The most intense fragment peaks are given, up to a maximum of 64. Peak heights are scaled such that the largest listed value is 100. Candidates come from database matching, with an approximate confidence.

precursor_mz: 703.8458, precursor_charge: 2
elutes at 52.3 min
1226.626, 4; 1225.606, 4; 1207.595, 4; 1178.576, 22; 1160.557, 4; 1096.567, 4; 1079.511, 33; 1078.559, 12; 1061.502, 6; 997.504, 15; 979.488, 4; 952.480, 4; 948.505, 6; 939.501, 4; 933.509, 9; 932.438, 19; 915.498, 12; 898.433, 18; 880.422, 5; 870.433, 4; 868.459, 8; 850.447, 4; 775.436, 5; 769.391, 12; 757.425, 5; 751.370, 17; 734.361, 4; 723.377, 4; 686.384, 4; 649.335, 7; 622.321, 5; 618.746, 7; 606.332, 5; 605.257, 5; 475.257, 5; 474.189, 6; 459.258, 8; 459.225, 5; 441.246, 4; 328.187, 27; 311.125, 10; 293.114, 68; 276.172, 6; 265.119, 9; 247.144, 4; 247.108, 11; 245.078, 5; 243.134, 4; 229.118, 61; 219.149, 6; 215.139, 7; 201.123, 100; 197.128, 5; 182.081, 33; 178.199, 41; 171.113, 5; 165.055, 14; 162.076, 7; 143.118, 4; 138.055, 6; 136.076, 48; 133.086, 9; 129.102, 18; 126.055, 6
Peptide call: DIVFKTAGTYEY
Match probability: 99%
Modifications: none
Error: +0.4 ppm
Intensity explained: 65%
Bonds covered: 7 of 11
Protein match: Plastocyanin (LOC112295042, A9RDX6)
Residues: 138-149
Peak labels: Y immonium at 136.076 | y1+ at 182.081 | a2+ at 201.123 | internal VF-CO at 219.149 | b2+ at 229.118 | internal TY-H2O at 247.108 | internal VF at 247.144 | internal TY at 265.119 | internal FK at 276.172 | y2-H2O+ at 293.114 | y2+ at 311.125 | b3+ at 328.187 | y3+ at 474.189 | b4+ at 475.257 | b6-H2O+ at 686.384 | b7-H2O+ at 757.425 | b7+ at 775.436 | b9-H2O+ at 915.498 | y8+ at 932.438 | b9+ at 933.509 | y9-H2O+ at 1061.502 | b10-H2O+ at 1078.559 | y9+ at 1079.511 | b10+ at 1096.567 | y10-H2O+ at 1160.557 | y10+ at 1178.576 | b11-H2O+ at 1207.595 | b11+ at 1225.606

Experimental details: The sample derives from Physcomitrium patens. Experimental condition: material: gametophore; extract: endogenous peptides. These are peptides measured without any protease digest. Instrument = Q Exactive HF; fragmentation = HCD.